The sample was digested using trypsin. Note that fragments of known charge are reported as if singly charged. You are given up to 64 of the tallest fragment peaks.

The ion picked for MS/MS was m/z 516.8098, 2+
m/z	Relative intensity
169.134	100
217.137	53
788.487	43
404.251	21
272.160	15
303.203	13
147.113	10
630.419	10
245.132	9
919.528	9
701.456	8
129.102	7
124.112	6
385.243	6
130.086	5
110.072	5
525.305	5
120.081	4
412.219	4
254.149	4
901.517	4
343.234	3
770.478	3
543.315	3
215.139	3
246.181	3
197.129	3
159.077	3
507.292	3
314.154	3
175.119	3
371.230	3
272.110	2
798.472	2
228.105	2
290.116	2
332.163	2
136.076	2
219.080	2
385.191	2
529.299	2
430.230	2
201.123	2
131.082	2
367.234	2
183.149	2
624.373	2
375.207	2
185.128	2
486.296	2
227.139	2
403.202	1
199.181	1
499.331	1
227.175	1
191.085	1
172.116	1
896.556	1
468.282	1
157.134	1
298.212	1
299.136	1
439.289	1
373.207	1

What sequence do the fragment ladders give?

For the precursor at m/z 516.8098 in charge state 2+, the neutral mass is 1031.605 Da.

y ladder from the C-terminus, baseline water + proton = 19.018:
y1 147.113: +128.095 = K
y2 246.181: +99.068 = V
y3 303.203: +57.022 = G
y4 404.251: +101.048 = T
y6 630.419: +226.168 = possibly L/I + L/I
y7 701.456: +71.037 = A
y8 788.487: +87.031 = S
y9 919.528: +131.041 = M
What is left from the last y ion to MH+: 113.08 = L/I

b series, read from the N-terminus, beginning at a proton (1.007):
b2 245.132: +244.125 = a gap, perhaps F + P, or L/I + M
b3 332.163: +87.031 = S
b4 403.202: +71.039 = A

What the steps support is LMSA<226.168>TGVK; they leave the rest open. L is written for L/I.

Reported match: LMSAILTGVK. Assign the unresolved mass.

Gap 226.168 -> IL (226.168)
Peptide mass: 1031.605 Da (calculated).

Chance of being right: 99%
Identified fragments: 129.102 = y1-H2O, 130.086 = y1-NH3, 131.082 = internal-SA-CO, 147.113 = y1, 157.134 = internal-AI-CO, 159.077 = internal-SA, 185.128 = internal-AI, 191.085 = internal-MS-CO, 197.129 = internal-LT-H2O, 199.181 = internal-IL-CO, 215.139 = internal-LT, 217.137 = a2, 219.080 = internal-MS, 227.175 = internal-IL, 245.132 = b2, 246.181 = y2, 254.149 = internal-SAI-H2O, 272.160 = internal-SAI, 290.116 = internal-MSA, 298.212 = internal-AIL, 303.203 = y3, 314.154 = b3-H2O, 332.163 = b3, 371.230 = internal-LTGV, 375.207 = a4, 385.191 = b4-H2O, 385.243 = internal-SAIL, 403.202 = b4, 404.251 = y4, 630.419 = y6, 701.456 = y7, 770.478 = y8-H2O, 788.487 = y8, 901.517 = y9-H2O, 919.528 = y9